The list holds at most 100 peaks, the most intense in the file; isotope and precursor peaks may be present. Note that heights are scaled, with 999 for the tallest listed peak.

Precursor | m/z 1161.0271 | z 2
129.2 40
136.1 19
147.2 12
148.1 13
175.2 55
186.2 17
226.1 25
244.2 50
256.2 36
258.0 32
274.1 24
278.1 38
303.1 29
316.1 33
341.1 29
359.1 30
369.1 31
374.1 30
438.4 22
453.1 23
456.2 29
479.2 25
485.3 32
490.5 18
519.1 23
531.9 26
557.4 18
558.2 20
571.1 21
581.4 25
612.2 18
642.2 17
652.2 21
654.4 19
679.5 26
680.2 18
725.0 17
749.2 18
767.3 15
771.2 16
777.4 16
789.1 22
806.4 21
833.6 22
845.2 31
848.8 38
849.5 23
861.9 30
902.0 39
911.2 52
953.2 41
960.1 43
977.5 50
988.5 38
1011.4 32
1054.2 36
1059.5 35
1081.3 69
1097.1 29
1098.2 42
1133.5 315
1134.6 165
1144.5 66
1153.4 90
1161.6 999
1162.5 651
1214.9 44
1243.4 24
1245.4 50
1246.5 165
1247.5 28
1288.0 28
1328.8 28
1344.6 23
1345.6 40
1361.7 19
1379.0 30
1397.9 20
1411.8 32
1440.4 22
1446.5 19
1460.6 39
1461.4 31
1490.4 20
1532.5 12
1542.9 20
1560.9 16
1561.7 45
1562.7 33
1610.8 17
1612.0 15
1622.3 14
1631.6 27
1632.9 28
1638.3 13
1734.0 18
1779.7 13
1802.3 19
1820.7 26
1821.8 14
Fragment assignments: 136.1 is imm Y, 175.2 is y1, 256.2 is b3-18, 274.1 is b3, 303.1 is y2, 359.1 is a4, 369.1 is b4-18, 571.1 is b6-18, 977.5 is b10, 1011.4 is y8, 1245.4 is y10, 1344.6 is y11, 1542.9 is y13-18, 1560.9 is y13, 1631.6 is y14
Plausible peptides:
- EGSLDSTATDVFSYTEEGEKR, 99%
Theoretical neutral mass: 2320.0343 Da
Intensity explained: 9%
Bond coverage: 8 of 20
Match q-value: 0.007
Neutral mass: 2320.040 Da
Residues the ladder does not order: E1-S3, L4-T7, T9-D10, F12-S13, Y14-E19

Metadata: The biological material was derived from Xenopus laevis. The study asks why the histone variant H3.3, and in particular its serine 31, is required for Xenopus gastrulation. Biotinylated H3.3 N-terminal tail peptides (wild type, S31A, phospho-mimic S31D) were used as baits in pull-downs from interphase or mitotic Xenopus egg extracts to identify proteins attracted or repelled by the S31 change. Recorded for this sample: material: egg extract; extract: biotinylated H3.3 N-terminal tail peptide pull-down, streptavidin beads. Proteolytic enzyme: trypsin. The spectra come from Orbitrap Fusion, and fragmentation was by HCD. The fragment scans are low resolution (about ±0.5 m/z).